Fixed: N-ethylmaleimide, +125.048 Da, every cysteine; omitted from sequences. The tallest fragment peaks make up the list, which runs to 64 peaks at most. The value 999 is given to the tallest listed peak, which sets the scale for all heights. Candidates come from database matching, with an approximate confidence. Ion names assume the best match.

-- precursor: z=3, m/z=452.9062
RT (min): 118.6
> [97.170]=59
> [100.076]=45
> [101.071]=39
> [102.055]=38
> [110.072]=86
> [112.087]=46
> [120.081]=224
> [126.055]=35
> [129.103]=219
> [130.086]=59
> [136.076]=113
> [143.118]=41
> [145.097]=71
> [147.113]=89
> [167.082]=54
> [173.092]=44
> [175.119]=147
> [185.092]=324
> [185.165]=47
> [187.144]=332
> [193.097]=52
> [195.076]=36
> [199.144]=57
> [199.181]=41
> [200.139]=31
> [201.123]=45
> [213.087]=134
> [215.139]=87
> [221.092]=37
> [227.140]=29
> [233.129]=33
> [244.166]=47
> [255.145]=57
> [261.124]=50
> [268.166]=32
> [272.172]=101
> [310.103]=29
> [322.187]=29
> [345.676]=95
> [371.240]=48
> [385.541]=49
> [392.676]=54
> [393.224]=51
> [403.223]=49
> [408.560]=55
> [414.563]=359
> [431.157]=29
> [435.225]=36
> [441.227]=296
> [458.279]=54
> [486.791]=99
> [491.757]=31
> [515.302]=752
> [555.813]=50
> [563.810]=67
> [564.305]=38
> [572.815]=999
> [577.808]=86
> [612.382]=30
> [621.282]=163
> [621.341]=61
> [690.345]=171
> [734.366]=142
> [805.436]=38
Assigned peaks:
175.119 → y1 +R
272.172 → y2 +P
371.240 → y3 +V
612.382 → y5 +IQ
458.279 → y7++ +FR
486.791 → y8++ +G
515.302 → y9++ +G
572.815 → y10++ +D
621.341 → y11++ +P
414.563 → y11+++
213.087 → b2 +DP
255.145 → y2-NH3
563.810 → y10-H2O++
564.305 → y10-NH3++
195.076 → b2-H2O
310.103 → b3-H2O
185.092 → a2
101.071 → Q immonium
112.087 → R-NH3 immonium
120.081 → F immonium
Sequence: DPDGGFRIQVPR
ID confidence: 0.99
Modified residues: none
Formula: C59H93N19O18
Calculated mass: 1355.6946 Da
Precursor error: +1.6 ppm
Backbone bonds with an ion: 9 of 11
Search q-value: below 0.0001

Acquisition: The origin of the sample is Drosophila melanogaster. Sample details: strain: S2R+; material: cells; genotype: control knockdown (lacZ dsRNA). For digestion, trypsin was used. The fragmentation method was HCD, and the measurements were made on Q Exactive Plus.